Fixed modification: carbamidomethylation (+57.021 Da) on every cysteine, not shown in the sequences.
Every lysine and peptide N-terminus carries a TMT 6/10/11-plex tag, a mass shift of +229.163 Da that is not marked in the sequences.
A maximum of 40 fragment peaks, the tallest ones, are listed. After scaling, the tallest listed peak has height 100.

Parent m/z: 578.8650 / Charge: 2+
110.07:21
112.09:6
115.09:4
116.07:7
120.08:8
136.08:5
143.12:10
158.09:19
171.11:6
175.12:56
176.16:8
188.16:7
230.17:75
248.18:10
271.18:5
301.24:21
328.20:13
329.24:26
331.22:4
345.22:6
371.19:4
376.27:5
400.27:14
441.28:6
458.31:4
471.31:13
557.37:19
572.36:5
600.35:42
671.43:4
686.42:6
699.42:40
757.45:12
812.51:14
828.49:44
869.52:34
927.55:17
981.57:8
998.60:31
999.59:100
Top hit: VAAEVLGIR
Assignment confidence: 0.99
Theoretical neutral mass: 1155.7178 Da
Precursor mass error: -2.1 ppm
Measured neutral mass: 1155.715 Da
Residues whose order the peaks leave open: none
Assignments: 112.09 is imm(R-NH3) | 143.12 is LG-CO internal | 158.09 is y1-NH3 | 171.11 is LG internal | 175.12 is y1 | 230.17 is tag ion | 271.18 is y2-NH3 | 301.24 is a1 | 328.20 is y3-NH3 | 329.24 is b1 | 345.22 is y3 | 371.19 is AAEV internal | 400.27 is b2 | 441.28 is y4-NH3 | 458.31 is y4 | 471.31 is b3 | 557.37 is y5 | 572.36 is a4 | 600.35 is b4 | 671.43 is a5 | 686.42 is y6 | 699.42 is b5 | 757.45 is y7 | 812.51 is b6 | 828.49 is y8 | 869.52 is b7

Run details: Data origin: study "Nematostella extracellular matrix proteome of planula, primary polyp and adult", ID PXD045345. The sample was sourced from Nematostella vectensis. The sample: material: decellularized mesoglea (extracellular matrix). Enzymatic digestion was performed using trypsin. The experiment used Q Exactive as its mass spectrometer.